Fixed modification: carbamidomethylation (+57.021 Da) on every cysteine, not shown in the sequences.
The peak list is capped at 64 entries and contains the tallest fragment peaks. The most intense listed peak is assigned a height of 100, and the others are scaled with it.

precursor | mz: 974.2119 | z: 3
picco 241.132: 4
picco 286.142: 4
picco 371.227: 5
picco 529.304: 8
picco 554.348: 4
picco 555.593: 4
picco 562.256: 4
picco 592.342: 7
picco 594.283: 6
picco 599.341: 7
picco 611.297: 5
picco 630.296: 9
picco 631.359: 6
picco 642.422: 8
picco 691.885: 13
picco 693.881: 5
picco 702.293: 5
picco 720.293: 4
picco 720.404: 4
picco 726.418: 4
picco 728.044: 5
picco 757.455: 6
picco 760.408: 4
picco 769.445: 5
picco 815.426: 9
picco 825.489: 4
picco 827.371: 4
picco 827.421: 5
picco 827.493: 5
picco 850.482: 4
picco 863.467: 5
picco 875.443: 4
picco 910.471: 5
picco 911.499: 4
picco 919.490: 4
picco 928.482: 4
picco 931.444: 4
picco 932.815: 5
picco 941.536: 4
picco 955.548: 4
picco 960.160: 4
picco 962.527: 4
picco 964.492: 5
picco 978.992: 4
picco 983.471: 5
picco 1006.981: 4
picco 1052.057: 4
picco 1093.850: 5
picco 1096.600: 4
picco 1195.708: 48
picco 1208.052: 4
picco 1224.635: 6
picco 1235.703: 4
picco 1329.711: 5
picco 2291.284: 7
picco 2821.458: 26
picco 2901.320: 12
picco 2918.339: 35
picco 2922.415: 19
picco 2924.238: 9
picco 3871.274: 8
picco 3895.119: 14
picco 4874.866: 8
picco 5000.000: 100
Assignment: ASLSGITPLLMVAEVGWPDILDILLQR [0.60]
Precursor neutral mass: 2919.614 Da
Annotation: 529.304: b6; 642.422: y5; 757.455: y6; 769.445: y13++; 1195.708: y10; 2291.284: y20

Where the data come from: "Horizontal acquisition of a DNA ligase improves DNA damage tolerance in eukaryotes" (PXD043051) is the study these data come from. Biological source: Adineta vaga. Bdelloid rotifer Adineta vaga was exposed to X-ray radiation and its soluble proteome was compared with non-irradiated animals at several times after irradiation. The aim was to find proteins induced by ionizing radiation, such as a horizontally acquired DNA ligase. Conditions of this sample: material: whole animal soluble protein extract. Proteins were digested with trypsin. What were the spectra measured on? timsTOF Pro.